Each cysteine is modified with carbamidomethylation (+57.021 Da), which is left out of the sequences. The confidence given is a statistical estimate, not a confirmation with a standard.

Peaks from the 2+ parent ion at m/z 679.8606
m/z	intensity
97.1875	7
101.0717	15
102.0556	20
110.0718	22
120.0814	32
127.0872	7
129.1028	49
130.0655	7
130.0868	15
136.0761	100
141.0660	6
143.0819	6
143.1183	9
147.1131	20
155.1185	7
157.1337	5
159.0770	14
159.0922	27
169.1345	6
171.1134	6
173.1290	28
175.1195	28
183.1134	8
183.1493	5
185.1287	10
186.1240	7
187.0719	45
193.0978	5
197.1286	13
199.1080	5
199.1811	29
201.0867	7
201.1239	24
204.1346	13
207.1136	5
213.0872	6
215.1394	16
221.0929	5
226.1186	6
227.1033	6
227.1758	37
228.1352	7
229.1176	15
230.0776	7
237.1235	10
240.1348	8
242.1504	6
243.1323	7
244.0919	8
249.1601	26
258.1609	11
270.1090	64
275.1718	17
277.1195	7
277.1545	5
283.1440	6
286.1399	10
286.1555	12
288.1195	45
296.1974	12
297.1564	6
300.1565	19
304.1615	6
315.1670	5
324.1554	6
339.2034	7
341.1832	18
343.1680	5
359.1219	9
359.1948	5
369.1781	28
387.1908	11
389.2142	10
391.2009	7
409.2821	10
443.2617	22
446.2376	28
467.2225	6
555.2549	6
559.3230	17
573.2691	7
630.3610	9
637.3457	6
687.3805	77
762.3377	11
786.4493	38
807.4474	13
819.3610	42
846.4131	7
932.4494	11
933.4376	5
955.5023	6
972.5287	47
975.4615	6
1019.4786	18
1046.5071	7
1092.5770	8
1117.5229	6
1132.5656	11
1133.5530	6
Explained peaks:
102.0556: immonium E
129.1028: y1-H2O
130.0868: y1-NH3
147.1131: y1
159.0770: a2
159.0922: immonium W
186.1240: y2-H2O
187.0719: b2
204.1346: y2
228.1352: internal VGA
242.1504: internal GAL
270.1090: b3-H2O
275.1718: y3
288.1195: b3
359.1948: a4
369.1781: b4-H2O
387.1908: b4
389.2142: y4
446.2376: y5
555.2549: b5-H2O
559.3230: y6
573.2691: b5
630.3610: y7
687.3805: y8
786.4493: y9
955.5023: y10-NH3
972.5287: y10
Sequence: GETVWVGALGNAGK
Estimated confidence: 99%
Next best: nothing close
PTMs: none
Chemical formula: C60H95N17O19
Share of listed intensity explained: 42%
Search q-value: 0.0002

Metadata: Peptides were produced with trypsin as the protease. The experiment used Q Exactive HF as its mass spectrometer.